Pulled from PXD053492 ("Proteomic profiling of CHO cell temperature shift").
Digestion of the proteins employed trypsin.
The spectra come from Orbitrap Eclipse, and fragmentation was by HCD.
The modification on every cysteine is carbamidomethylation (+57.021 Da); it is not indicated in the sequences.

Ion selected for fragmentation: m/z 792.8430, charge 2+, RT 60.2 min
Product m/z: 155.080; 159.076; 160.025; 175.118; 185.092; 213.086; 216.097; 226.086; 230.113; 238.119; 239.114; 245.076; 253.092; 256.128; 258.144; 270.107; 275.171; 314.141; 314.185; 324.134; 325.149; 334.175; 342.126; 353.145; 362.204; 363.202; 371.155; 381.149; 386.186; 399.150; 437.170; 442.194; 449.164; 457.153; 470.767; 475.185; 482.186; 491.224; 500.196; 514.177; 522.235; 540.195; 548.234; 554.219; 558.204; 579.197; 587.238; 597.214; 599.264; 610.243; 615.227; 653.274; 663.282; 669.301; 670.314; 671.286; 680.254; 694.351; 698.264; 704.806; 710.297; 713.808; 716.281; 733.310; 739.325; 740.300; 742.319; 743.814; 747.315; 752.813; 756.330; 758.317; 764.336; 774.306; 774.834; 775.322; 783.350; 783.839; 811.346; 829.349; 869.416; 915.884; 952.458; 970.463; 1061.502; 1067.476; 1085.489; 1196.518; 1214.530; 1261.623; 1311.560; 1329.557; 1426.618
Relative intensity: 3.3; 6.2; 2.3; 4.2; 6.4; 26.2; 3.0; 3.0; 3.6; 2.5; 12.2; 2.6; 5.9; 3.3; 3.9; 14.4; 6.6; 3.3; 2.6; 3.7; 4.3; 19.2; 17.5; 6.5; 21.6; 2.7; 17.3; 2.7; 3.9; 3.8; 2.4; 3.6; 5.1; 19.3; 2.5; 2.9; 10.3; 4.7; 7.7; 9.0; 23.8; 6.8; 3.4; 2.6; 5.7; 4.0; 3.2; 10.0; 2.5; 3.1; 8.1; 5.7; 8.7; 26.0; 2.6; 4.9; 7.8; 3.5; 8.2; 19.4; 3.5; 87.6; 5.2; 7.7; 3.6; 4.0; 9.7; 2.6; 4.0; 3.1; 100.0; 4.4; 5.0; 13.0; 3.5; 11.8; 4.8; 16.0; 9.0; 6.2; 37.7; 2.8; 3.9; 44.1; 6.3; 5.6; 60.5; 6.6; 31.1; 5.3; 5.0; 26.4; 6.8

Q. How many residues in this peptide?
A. Residue count: 14.

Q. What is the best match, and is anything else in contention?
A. TGPDEDTISFCSQK
Confidence: almost certain

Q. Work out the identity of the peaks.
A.
y2: 275.171
y3: 362.204
y4: 522.235
y5: 669.301
y6: 756.330
y7: 869.416
y8: 970.463
y9: 1085.489
y10: 1214.530
y11: 1329.557
y12: 1426.618
y12++: 713.808
y13++: 742.319
b2: 159.076
b3: 256.128
b4: 371.155
b5: 500.196
b6: 615.227
b8: 829.349
y2-NH3: 258.144
y8-H2O: 952.458
y9-H2O: 1067.476
y10-H2O: 1196.518
y11-H2O: 1311.560
y12-H2O++: 704.806
y13-H2O++: 733.310
b3-H2O: 238.119
b4-H2O: 353.145
b5-H2O: 482.186
b6-H2O: 597.214
b7-H2O: 698.264
b8-H2O: 811.346
parent-H2O++: 783.839
int(GP): 155.080
int(PD-CO): 185.092
int(PD): 213.086
int(SQ): 216.097
int(DE): 245.076
int(GPD): 270.107
int(PDE): 342.126
int(GPDE): 399.150
int(PDED): 457.153
int(PDEDT): 558.204
int(PDEDTI): 671.286

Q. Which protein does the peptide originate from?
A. Uncharacterized protein KIAA1522 homolog isoform X2 (Kiaa1522, A0A9J7FCF9), residues 155 to 168; number of other genes with the same peptide: 4.

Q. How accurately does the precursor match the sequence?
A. We calculate m/z 792.8460, so the error is -3.7 ppm.

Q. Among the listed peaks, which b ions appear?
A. b2, b3, b4, b5, b6 and b8.

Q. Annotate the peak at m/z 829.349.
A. It is b8 at m/z 829.349: the first 8 residues (TGPDEDTI), charge 1+.